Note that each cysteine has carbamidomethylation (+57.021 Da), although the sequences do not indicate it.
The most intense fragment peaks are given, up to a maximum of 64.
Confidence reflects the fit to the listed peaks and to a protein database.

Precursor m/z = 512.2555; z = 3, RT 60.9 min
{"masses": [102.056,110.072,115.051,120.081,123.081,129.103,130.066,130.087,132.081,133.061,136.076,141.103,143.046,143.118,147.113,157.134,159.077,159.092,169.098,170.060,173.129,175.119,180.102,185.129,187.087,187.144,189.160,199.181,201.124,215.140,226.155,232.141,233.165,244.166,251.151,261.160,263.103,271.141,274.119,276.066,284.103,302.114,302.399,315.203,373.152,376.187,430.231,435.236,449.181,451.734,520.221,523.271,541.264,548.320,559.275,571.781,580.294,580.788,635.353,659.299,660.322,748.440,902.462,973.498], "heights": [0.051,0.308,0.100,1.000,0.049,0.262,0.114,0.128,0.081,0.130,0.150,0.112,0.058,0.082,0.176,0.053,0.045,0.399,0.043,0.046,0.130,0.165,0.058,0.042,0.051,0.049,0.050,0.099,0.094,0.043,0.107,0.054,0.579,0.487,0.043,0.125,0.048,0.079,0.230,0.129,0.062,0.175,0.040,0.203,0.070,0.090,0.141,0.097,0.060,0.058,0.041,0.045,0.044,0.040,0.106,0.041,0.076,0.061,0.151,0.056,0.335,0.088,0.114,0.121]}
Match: LFDWAK[GG]TEDAPK
Estimated probability: 0.99
Modified residues: a diglycine remnant of ubiquitin on K6
Formula: C70H103N17O22
Precursor mass error: -1.1 ppm
Bonds covered: 10 of 11
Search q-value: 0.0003
From protein: HEAT repeat-containing protein 1 (HEATR1, Q9H583)
Fragment ions:
  120.081 immonium F
  233.165 a2
  244.166 y2
  159.092 immonium W
  660.322 y6
  129.103 y1-18
  274.119 int DW-28
  315.203 y3
  147.113 y1
  302.114 int DW
  430.231 y4
  130.087 y1-17
  261.160 b2
  973.498 y8
  902.462 y7
  141.103 int AP-28
  226.155 y2-18
  559.275 y5
  376.187 b3
  580.294 y9^2+
  373.152 int DWA
  449.181 int FDW
  451.734 y7^2+
  102.056 immonium E
  263.103 int FD
  541.264 y5-18
  169.098 int AP
  571.781 y9-17^2+
  520.221 int FDWA

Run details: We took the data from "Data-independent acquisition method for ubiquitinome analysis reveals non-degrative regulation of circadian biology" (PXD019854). Sample origin: Homo sapiens. Sample conditions: strain: U2OS; material: cells; treatment: MG132 (proteasome inhibitor); dose: 10 µM; time: 4 h; medium: DMEM with 10% fetal bovine serum; extract: diGly (K-ε-GG) antibody enrichment; fraction: pool P2. The proteins were cleaved with trypsin. Instrument: Q Exactive, HCD.